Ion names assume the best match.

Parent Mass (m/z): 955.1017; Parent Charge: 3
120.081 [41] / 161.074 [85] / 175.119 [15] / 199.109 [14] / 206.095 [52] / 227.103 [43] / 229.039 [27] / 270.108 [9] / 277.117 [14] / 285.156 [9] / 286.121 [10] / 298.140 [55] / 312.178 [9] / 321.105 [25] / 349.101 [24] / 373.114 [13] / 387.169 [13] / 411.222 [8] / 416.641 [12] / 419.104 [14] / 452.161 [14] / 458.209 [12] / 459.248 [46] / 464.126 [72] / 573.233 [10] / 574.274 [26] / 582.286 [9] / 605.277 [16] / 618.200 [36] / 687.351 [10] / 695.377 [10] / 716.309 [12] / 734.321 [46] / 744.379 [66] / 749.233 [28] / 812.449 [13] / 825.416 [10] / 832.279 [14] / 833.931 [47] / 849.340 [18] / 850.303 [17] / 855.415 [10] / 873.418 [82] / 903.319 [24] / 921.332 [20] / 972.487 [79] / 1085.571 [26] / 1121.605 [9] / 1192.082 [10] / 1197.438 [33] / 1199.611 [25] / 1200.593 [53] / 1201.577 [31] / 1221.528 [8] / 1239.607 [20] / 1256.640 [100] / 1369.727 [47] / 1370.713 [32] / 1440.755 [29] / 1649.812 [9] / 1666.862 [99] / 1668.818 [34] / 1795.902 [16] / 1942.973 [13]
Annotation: 175.119 is y1 | 312.178 is y2 | 459.248 is y3 | 574.274 is y4 | 687.351 is y5 | 744.379 is y6 | 873.418 is y7 | 972.487 is y8 | 1085.571 is y9 | 1199.611 is y10 | 1256.640 is y11 | 1369.727 is y12 | 1440.755 is y13 | 1666.862 is y15 | 833.931 is y15++ | 1795.902 is y16 | 1942.973 is y17 | 1200.593 is y22++ | 349.101 is b2 | 464.126 is b3 | 618.200 is b5 | 749.233 is b6 | 850.303 is b7 | 921.332 is b8 | 1197.438 is b10 | 855.415 is y7-H2O | 1239.607 is y11-NH3 | 1649.812 is y15-NH3 | 825.416 is y15-NH3++ | 1192.082 is y22-NH3++ | 832.279 is b7-H2O | 903.319 is b8-H2O | 161.074 is a1 | 321.105 is a2 | 199.109 is int. EP-CO | 227.103 is int. EP | 270.108 is int. DPG | 277.117 is int. FE | 285.156 is int. LGN | 286.121 is int. PGM | 298.140 is int. PEA | 387.169 is int. PGMT | 411.222 is int. PEAL | 458.209 is int. PGMTA | 582.286 is int. PEALGN | 605.277 is int. PGMTAF | 120.081 is immonium F
Proposed peptide: (+57.02)-MC(+57.02)DPGMTAFEPEALGNLVEGLDFHR (likely); else M(+57.02)C(+57.02)DPGMTAFEPEALGNLVEGLDFHR (unlikely)
Same sequence; the site is what is uncertain.
Protein's organism: Homo sapiens

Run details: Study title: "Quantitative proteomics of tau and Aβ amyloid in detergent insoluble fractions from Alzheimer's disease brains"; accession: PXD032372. Sampled organism(s): Homo sapiens. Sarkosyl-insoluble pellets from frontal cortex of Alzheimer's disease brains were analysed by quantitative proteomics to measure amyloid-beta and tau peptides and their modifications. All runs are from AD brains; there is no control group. Experimental condition: material: frontal cortex; clinical group: Alzheimer's disease. Protease for the digest: trypsin. Note that the data were acquired on Orbitrap Eclipse with HCD fragmentation.